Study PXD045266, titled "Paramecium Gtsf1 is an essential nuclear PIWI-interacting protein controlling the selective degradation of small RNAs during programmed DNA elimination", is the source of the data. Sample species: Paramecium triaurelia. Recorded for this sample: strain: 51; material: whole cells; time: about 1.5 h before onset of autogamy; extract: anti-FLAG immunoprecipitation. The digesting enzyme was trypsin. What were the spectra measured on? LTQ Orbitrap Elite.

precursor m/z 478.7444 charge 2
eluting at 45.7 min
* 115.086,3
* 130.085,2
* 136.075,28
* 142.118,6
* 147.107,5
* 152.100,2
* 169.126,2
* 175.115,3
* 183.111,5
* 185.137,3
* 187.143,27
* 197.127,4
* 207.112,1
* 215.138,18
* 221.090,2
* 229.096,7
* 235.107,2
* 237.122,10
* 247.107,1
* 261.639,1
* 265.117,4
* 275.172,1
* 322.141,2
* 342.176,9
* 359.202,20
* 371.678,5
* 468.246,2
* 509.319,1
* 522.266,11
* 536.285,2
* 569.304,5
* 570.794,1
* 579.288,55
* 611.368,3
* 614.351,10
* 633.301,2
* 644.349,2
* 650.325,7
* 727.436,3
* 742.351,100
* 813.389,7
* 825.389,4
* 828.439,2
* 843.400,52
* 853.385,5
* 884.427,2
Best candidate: ITYGYPSR (very high, 99%)
Modified residues: none
Monoisotopic mass: 955.4763 Da
Precursor mass error: -2.2 ppm
Bond coverage: 5 of 7
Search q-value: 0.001
Neutral mass: 955.474 Da
Fragment annotation: 359.202 y(3), 522.266 y(4), 261.639 y(4)(2+), 579.288 y(5), 742.351 y(6), 371.678 y(6)(2+), 843.400 y(7), 215.138 b(2), 342.176 y(3)-NH3, 825.389 y(7)-H2O, 197.127 b(2)-H2O, 187.143 a(2), 221.090 int(YG), 237.122 int(TY-CO), 247.107 int(TY-H2O), 265.117 int(TY), 322.141 int(TYG), 136.075 Imm-Y